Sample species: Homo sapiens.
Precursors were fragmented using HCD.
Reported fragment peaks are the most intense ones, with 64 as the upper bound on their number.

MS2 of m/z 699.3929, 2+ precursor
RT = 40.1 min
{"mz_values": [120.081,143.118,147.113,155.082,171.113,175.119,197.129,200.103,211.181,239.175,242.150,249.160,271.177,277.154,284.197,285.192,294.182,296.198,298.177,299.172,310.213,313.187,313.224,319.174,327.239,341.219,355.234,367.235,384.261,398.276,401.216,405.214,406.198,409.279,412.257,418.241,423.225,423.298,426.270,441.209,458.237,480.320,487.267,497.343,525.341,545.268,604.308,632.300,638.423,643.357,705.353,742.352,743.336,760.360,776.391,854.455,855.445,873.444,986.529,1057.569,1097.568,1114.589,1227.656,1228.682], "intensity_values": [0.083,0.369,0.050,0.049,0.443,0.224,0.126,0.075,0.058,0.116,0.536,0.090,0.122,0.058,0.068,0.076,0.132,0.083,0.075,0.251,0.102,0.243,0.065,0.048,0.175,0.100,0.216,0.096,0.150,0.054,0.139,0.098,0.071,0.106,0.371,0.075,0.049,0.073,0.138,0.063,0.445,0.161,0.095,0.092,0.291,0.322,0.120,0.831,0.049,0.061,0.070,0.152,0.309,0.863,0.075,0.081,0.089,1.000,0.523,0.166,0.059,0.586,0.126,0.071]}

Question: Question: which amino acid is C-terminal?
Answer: Arginine, symbol R.

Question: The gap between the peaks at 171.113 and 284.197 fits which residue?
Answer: Gap: 113.084 | Match: leucine or isoleucine (L/I) | Residue mass: 113.084

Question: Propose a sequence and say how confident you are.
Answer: AVIGALLQSSGPER 99%

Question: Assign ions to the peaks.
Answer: a2 at 143.118; int. GP at 155.082; b2 at 171.113; y1 at 175.119; int. LQ at 242.150; b3 at 284.197; a4 at 313.224; b4 at 341.219; int. LLQ at 355.234; a5 at 384.261; y3 at 401.216; b5 at 412.257; int. ALLQ at 426.270; y4-NH3 at 441.209; y4 at 458.237; a6 at 497.343; b6 at 525.341; y5 at 545.268; y6 at 632.300; b7 at 638.423; y7-H2O at 742.352; y7-NH3 at 743.336; y7 at 760.360; y8 at 873.444; y9 at 986.529; y10 at 1057.569; y11-NH3 at 1097.568; y11 at 1114.589

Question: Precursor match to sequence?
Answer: The theoretical m/z is 699.3910, which gives an error of +2.7 ppm.